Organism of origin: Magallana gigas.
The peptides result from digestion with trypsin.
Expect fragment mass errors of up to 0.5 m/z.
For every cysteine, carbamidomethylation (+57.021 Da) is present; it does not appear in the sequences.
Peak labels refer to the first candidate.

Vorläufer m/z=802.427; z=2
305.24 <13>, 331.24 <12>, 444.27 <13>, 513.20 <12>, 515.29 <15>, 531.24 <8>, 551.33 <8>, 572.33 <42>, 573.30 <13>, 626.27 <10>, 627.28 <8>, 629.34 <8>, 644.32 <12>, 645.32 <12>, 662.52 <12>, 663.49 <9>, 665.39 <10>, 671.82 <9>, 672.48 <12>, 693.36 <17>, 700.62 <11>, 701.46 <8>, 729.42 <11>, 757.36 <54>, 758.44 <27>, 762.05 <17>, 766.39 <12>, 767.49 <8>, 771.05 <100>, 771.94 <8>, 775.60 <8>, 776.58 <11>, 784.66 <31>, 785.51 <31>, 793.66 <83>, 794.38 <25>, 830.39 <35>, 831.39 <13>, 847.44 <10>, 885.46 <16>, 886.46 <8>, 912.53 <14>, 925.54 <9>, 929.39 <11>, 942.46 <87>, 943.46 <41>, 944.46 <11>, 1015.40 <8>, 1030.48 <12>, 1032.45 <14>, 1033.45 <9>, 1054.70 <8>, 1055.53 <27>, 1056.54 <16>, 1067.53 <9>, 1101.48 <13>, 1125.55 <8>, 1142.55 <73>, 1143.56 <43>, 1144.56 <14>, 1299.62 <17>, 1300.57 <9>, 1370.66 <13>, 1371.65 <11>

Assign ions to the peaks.
305.24  y3 +ASK
515.29  y5 +PI
572.33  y6 +G
757.36  y8 +GQ
885.46  y9 +Q
942.46  y10 +G
1055.53  y11 +L
1142.55  y12 +S
671.82  y14^2 +SI
847.44  b8
1032.45  b10 +GQ
1299.62  b13 +GPI
1370.66  b14 +A
1125.55  y12-NH3
444.27  b4-H2O
531.24  b5-H2O
644.32  b6-H2O
645.32  b6-NH3
830.39  b8-NH3
1015.40  b10-NH3
793.66  prec-H2O^2
573.30  y6 iso1
758.44  y8 iso1
831.39  b8-NH3 iso1
886.46  y9 iso1
943.46  y10 iso1
1033.45  b10 iso1
1056.54  y11 iso1
1143.56  y12 iso1
1300.57  b13 iso1
1371.65  b14 iso1

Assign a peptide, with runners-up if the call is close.
FNSISLGQGQGPIASK
Confidence: 99%

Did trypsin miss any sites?
No site was missed.

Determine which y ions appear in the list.
y3, y5, y6, y8, y9, y10, y11, y12 and y14.

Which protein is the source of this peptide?
Dynein axonemal heavy chain 7 (CGI_10012096, K1QKQ9), residues 3495 to 3510; the same sequence is also encoded elsewhere (other genes: 4).

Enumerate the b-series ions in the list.
b8, b10, b13 and b14.